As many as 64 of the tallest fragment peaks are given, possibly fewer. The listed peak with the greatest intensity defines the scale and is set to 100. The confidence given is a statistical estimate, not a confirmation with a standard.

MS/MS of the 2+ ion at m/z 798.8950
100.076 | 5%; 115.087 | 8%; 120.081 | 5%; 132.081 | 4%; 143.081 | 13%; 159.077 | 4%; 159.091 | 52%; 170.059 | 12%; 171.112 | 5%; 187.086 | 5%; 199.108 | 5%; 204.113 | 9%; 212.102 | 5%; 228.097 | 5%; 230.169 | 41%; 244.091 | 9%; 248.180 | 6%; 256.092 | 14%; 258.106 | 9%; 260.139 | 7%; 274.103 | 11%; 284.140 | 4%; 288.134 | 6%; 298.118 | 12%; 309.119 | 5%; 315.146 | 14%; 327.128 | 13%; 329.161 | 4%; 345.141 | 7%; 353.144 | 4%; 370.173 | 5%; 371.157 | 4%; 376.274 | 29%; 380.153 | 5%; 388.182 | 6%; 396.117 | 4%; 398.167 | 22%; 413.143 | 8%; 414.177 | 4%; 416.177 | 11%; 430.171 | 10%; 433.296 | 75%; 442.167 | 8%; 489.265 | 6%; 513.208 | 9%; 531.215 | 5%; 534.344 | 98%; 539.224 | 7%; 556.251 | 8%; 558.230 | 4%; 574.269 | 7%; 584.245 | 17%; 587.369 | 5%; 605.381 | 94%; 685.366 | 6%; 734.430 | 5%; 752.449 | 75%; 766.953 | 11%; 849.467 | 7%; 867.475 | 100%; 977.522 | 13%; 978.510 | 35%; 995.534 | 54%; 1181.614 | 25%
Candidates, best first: {"AADGTWQDFATGK[TMT6plex]": 0.99}
Theoretical neutral mass: 1595.7783 Da
Error: -1.8 ppm
Intensity explained: 82%
Cleavages seen: 10 of 12
Species: Gallus gallus
Precursor neutral mass: 1595.775 Da
Fragment annotation:
115.087: a2
120.081: imm F
143.081: b2
159.077: GT internal
159.091: imm W
230.169: intact tag
244.091: QD internal
256.092: DGT-H2O internal
258.106: b3
260.139: TW-CO internal
274.103: DGT internal
288.134: TW internal
315.146: WQ internal
345.141: ADGT internal
376.274: y1
388.182: a5
398.167: b5-H2O
416.177: b5
430.171: WQD internal
433.296: y2
489.265: y7-H2O++
531.215: TWQD internal
534.344: y3
584.245: b6-H2O
587.369: y4-H2O
605.381: y4
752.449: y5
849.467: y6-H2O
867.475: y6
977.522: y7-H2O
978.510: y7-NH3
995.534: y7
1181.614: y8

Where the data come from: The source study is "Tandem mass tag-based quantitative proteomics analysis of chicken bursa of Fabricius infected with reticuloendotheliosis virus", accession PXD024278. Sample origin: Gallus gallus. Proteolysis: trypsin. Instrument: Q Exactive Plus (fragmentation by HCD).